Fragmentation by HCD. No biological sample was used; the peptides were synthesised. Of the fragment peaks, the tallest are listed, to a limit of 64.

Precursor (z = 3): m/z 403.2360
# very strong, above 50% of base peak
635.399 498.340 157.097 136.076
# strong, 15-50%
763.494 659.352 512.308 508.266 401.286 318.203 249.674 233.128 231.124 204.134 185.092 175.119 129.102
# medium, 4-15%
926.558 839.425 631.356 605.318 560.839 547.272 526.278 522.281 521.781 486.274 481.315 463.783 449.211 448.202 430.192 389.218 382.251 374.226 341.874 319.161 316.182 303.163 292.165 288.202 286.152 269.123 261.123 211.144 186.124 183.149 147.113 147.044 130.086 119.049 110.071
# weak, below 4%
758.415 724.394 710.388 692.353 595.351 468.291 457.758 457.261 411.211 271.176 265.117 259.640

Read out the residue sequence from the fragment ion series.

The precursor ion (m/z 403.2360, charge 3+) has a neutral mass of 1206.686 Da.

y-ion series, C-terminus onward, starting at 19.018 (water plus a proton):
y1 175.119: +156.101 = R
y2 288.202: +113.083 = L/I
y3 401.286: +113.084 = L/I
y4 498.340: +97.054 = P
y5 635.399: +137.059 = H
y6 763.494: +128.095 = K
y7 926.558: +163.064 = Y
Spacing between the final y ion and MH+: 281.14 = unidentified residues

So far the sequence reads (281.14 Da)YKHPLLR, with masses in place of the unread parts. I and L are not distinguished.

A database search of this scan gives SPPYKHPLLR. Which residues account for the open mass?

SPP weighs 281.138, for the gap of 281.14.
The peptide's calculated mass is 1206.687 Da.

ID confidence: 0.99
Ion assignments: 175.119 [y1] | 288.202 [y2] | 401.286 [y3] | 498.340 [y4] | 249.674 [y4^2] | 635.399 [y5] | 318.203 [y5^2] | 763.494 [y6] | 382.251 [y6^2] | 926.558 [y7] | 463.783 [y7^2] | 512.308 [y8^2] | 341.874 [y8^3] | 560.839 [y9^2] | 374.226 [y9^3] | 185.092 [b2] | 271.176 [y2-NH3] | 481.315 [y4-NH3] | 692.353 [b6-H2O] | 157.097 [a2] | 183.149 [int(PL-CO)] | 211.144 [int(PL)] | 233.128 [int(PY-CO)] | 261.123 [int(PY)] | 292.165 [int(YK)] | 389.218 [int(PYK)] | 486.274 [int(PPYK)] | 526.278 [int(PYKH)] | 110.071 [imm(H)] | 136.076 [imm(Y)]